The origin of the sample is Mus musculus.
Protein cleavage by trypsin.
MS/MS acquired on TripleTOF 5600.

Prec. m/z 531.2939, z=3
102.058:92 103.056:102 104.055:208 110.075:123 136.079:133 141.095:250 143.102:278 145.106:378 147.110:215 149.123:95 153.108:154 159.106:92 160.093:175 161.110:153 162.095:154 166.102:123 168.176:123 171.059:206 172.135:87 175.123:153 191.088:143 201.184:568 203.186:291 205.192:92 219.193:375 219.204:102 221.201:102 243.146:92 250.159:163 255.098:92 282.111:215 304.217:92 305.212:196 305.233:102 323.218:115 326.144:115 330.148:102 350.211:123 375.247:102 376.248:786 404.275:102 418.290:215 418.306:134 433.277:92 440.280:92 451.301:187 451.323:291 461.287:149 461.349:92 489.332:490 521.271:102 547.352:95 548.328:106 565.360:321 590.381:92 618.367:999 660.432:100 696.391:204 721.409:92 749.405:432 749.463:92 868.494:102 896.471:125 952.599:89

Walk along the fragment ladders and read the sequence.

The uncharged mass of the precursor at m/z 531.2939 (3+) is 1590.860 Da.

Series: y; read from: C-terminus; start: water plus a proton (19.018):
y1 451.323: +432.305 = K(+304.21)
y2 565.360: +114.037 = N
y3 696.391: +131.031 = M
Last y ion to whole peptide (MH+): 895.48 = a stretch of undetermined residues

b series read N-terminus first; origin at a proton (1.007):
b1 376.248: +375.241 = A with the terminal +304.21
b2 489.332: +113.084 = L/I
b3 618.367: +129.035 = E
b4 749.405: +131.038 = M
b5 896.471: +147.066 = F
Between the last b ion and the whole peptide (MH+ - H2O): 677.39 = a stretch of undetermined residues

Assigned peptide (itraq8)-AIEMFMNK(itraq8), theoretical mass 1590.872 Da. These steps cannot tell L from I.

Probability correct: 99%
Peak assignments: 451.323 = y1, 565.360 = y2, 696.391 = y3, 376.248 = b1, 489.332 = b2, 618.367 = b3, 749.405 = b4, 896.471 = b5, 548.328 = y2-NH3, 590.381 = a3, 104.055 = imm(M), 305.212 = tag ion